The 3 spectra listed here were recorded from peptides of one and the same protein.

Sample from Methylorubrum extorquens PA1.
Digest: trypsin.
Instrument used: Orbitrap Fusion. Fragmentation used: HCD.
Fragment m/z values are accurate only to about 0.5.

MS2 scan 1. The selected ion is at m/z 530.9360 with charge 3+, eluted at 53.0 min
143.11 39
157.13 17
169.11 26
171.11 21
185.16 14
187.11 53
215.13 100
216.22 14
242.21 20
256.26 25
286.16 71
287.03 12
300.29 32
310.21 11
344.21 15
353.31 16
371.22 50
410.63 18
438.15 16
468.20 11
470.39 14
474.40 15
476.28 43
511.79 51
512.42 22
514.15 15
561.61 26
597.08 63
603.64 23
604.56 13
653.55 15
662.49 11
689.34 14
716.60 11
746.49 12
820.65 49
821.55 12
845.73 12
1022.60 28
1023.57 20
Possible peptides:
1. VDALAVAMGTSHGAYK (confidence 0.99)
Fragment annotation: {"310.21": "y2", "438.15": "y4", "662.49": "y6", "820.65": "y8", "410.63": "y8(2+)", "476.28": "y9(2+)", "1022.60": "y10", "511.79": "y10(2+)", "561.61": "y11(2+)", "597.08": "y12(2+)", "653.55": "y13(2+)", "689.34": "y14(2+)", "746.49": "y15(2+)", "215.13": "b2", "286.16": "b3", "470.39": "b5", "187.11": "a2", "821.55": "y8+i", "1023.57": "y10+i"}

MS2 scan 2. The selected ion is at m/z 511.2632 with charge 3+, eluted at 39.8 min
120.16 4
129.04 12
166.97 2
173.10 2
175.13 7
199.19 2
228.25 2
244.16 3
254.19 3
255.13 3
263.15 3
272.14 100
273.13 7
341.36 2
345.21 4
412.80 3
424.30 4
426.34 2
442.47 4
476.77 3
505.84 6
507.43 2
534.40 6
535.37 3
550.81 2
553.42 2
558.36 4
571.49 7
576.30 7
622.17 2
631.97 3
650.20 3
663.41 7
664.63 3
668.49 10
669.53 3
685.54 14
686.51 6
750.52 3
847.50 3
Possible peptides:
1. KVLTENPSEFDPR (confidence 0.99)
Fragment annotation: {"175.13": "y1", "272.14": "y2", "534.40": "y4", "663.41": "y5", "750.52": "y6", "847.50": "y7", "228.25": "b2", "341.36": "b3", "442.47": "b4", "571.49": "b5", "685.54": "b6", "553.42": "b5-H2O", "668.49": "b6-NH3", "120.16": "immonium F", "535.37": "y4+i", "669.53": "b6-NH3+i", "686.51": "b6+i"}

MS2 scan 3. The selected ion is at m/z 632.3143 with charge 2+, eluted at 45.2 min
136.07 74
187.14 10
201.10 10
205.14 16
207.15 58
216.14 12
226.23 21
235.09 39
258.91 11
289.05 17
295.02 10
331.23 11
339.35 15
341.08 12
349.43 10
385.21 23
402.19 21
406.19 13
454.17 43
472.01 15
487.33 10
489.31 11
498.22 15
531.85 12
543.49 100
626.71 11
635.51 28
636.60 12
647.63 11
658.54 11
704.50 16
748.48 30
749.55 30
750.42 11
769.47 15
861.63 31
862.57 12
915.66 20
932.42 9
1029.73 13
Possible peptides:
1. YANGSLDPKIDA (confidence 0.99)
Fragment annotation: {"205.14": "y2", "543.49": "y5", "658.54": "y6", "915.66": "y9", "1029.73": "y10", "235.09": "b2", "349.43": "b3", "406.19": "b4", "187.14": "y2-H2O", "331.23": "b3-H2O", "704.50": "b7-NH3", "207.15": "a2"}

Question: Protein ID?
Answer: Fructose-1,6-bisphosphate aldolase (fba, A0A1S1NYK5).

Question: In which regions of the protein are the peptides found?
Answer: VDALAVAMGTSHGAYK (187-202), KVLTENPSEFDPR (290-302), YANGSLDPKIDA (344-355).

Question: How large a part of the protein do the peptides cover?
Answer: 41 of 355 residues; coverage 12%.